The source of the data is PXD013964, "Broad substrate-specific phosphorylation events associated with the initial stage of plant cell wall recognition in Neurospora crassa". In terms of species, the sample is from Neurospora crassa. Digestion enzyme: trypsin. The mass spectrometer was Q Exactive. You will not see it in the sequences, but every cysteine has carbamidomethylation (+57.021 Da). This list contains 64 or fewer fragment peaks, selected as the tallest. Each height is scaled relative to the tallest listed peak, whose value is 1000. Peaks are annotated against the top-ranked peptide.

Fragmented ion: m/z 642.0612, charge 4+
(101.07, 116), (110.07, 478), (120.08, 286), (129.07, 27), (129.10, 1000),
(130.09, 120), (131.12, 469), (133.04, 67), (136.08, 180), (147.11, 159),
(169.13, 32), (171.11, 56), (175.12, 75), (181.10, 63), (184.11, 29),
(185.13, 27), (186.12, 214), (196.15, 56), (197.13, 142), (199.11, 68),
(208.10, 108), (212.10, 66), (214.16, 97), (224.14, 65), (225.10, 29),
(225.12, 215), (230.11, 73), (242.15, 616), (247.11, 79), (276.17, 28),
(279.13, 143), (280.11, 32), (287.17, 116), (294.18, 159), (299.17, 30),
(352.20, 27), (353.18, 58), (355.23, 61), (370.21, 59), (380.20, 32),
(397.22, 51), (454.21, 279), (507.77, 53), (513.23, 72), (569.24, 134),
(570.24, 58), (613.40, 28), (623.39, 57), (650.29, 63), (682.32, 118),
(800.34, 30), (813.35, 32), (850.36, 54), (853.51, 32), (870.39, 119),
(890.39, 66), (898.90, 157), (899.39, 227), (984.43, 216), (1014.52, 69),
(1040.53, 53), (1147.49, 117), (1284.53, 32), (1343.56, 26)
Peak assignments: immonium Q = 101.07, immonium H = 110.07, immonium F = 120.08, internal AG = 129.07, y1-H2O+ = 129.10, y1-NH3+ = 130.09, immonium C(cam) = 133.04, immonium Y = 136.08, y1+ = 147.11, internal PT-CO = 171.11, internal PT-H2O = 181.10, internal GK = 186.12, internal PT = 199.11, internal QT-H2O = 212.10, a2+ = 214.16, b2-H2O+ = 224.14, b2-NH3+ = 225.12, internal QT = 230.11, b2+ = 242.15, y2-H2O+ = 276.17, internal TGK = 287.17, y2+ = 294.18, b3+ = 355.23, internal QLQ = 370.21, y3+ = 454.21, internal PTAGAD = 513.23, y4+ = 569.24, y5+ = 682.32, y6+ = 813.35, y15++ = 850.36, y7+ = 870.39, y16-NH3++ = 890.39, y16++ = 898.90, y8+ = 984.43, y9+ = 1147.49, y10+ = 1284.53
Candidates: {"IQLQTGKPTAGADHYNGMLDCFK": "99%"}
Elemental formula: C111H173N31O35S2; Precursor mass error: +0.2 ppm; Explained intensity: 73%; Bonds covered: 14 of 22; Protein match: Mitochondrial 2-oxodicarboxylate carrier 1 (NCU04837, Q7S6J8); Residues: 38-60; Protein's organism: Neurospora crassa; Precursor neutral mass: 2564.216 Da; Order not fixed by the main ion series: I1-Q2, Q4-K7, T9-D13